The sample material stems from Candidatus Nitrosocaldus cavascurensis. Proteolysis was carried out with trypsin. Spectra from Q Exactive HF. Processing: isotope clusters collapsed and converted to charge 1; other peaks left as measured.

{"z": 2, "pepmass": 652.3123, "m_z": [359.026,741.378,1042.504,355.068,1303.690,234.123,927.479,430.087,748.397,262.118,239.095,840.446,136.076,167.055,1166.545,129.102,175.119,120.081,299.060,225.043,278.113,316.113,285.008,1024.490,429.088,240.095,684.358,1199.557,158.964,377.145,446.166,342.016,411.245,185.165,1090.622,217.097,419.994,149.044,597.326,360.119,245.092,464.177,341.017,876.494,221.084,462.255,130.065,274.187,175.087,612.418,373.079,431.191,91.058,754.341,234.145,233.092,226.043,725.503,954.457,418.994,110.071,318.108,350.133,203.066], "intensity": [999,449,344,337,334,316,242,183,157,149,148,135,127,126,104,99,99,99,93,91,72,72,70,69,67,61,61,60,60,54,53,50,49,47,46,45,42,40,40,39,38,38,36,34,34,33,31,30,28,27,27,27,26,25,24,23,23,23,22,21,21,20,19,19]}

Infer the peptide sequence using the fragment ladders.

The precursor at m/z 652.3123, charge 2+, has a neutral mass of 1302.610 Da.

y series (read from the C-terminus; start 19.018, water plus a proton):
y1 175.119: +156.101 = R
y2 274.187: +99.068 = V
y3 411.245: +137.058 = H
y4 597.326: +186.081 = W
y5 684.358: +87.032 = S
y6 741.378: +57.020 = G
y7 840.446: +99.068 = V
y8 927.479: +87.033 = S
y9 1042.504: +115.025 = D
Mass difference, last y ion to MH+: 261.11 = a gap that fits F + N (order open)

b series, read from the N-terminus, starting from a proton (1.007):
b2 262.118: +261.111 = a gap that fits F + N (order open)
b3 377.145: +115.027 = D
b4 464.177: +87.032 = S

Together the steps give [261.111 Da]DSVGSWHVR, with each open stretch written as its mass.

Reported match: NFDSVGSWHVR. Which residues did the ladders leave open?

NF weighs 261.111, for the gap of 261.111.
Peptide mass: 1302.611 Da (calculated).

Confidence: near certain
Peak labels:
ion	m/z
immonium H	110.071
immonium F	120.081
y1	175.119
a2	234.123
b2-NH3	245.092
b2	262.118
y2	274.187
int FDS	350.133
b3-NH3	360.119
b3	377.145
y3	411.245
b4-H2O	446.166
b4	464.177
y4	597.326
y5	684.358
y6	741.378
y7	840.446
y8	927.479
y9-H2O	1024.490
y9	1042.504